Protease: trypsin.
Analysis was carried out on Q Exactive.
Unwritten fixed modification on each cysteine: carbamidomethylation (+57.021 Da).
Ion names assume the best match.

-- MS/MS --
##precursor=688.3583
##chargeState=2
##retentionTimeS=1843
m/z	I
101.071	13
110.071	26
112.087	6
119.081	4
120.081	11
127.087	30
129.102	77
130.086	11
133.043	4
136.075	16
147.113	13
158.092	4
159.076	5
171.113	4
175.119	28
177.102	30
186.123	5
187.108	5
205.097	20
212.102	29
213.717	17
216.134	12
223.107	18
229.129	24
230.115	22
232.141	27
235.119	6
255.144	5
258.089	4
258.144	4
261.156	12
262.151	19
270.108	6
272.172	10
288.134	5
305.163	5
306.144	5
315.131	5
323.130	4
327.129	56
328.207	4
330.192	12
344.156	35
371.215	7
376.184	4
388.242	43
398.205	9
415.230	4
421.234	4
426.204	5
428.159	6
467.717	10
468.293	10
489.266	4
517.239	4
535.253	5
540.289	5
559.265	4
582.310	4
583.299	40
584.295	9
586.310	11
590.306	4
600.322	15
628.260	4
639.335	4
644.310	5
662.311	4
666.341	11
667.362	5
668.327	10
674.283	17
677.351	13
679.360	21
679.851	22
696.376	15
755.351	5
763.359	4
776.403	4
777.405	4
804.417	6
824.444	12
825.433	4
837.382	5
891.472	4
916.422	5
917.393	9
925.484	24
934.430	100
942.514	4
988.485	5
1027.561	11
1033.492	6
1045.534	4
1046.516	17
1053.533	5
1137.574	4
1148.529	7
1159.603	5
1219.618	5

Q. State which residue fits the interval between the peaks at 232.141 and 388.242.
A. A residue mass of 156.101, that of arginine (R), matches the observed gap of 156.101.

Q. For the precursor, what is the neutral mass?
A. With 1.00728 as the proton mass, (m/z − 1.00728) × 2 = 1374.702 Da.

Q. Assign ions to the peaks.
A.
175.119 y1 +R
232.141 y2 +G
388.242 y3 +R
600.322 y5 +PD
421.234 y7(2+) +QL
942.514 y8 +T
586.310 y10(2+) +TQ
205.097 b2 +GF
306.144 b3 +T
535.253 b5 +QT
776.403 b7 +QL
988.485 b9 +PD
158.092 y1-17
371.215 y3-17
582.310 y5-18
583.299 y5-17
696.376 y6-17
824.444 y7-17
925.484 y8-17
1053.533 y9-17
288.134 b3-18
517.239 b5-18
177.102 a2
679.360 precursor-18(2+)
679.851 precursor-17(2+)
101.071 Imm-Q
112.087 Imm-R-17
120.081 Imm-F

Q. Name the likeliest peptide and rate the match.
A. GFTQTQLPDRGR, confident